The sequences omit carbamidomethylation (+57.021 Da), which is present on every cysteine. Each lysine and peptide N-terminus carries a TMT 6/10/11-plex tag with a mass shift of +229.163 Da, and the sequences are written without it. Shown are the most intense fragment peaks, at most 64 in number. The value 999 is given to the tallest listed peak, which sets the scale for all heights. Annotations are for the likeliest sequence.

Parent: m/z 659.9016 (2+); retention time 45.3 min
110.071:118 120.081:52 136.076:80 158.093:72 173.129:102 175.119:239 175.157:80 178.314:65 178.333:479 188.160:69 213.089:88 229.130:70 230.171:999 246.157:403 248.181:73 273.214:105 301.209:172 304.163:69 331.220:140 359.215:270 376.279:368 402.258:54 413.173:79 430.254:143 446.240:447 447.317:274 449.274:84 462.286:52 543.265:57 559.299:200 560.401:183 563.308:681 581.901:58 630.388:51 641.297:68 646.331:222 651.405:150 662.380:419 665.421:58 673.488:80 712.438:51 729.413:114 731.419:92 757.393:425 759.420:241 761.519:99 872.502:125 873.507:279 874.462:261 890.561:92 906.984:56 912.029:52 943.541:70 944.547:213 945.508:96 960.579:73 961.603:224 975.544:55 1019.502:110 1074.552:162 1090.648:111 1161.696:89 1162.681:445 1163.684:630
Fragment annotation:
  230.171 cleaved tag
  331.220 a1
  359.215 b1
  376.279 y1
  402.258 a2
  430.254 b2
  447.317 y2
  559.299 b3
  560.401 y3
  646.331 b4
  673.488 y4
  731.419 a5
  759.420 b5
  872.502 b6
  943.541 b7
Candidates, best first:
1) EAESLIAK	0.99
Calculated monoisotopic mass: 1317.7910 Da
Precursor mass error: -1.8 ppm
Explained intensity: 30%
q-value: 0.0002
Source protein: T-complex protein 1 subunit beta (CCT2, P78371)
Position in protein: 112-119

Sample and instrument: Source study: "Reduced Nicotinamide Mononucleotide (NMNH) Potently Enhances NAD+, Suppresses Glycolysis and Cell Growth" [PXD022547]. Source organism: Homo sapiens. Recorded for this sample: material: cultured cells. The protease here was trypsin. Acquisition: HCD on Orbitrap Fusion Lumos.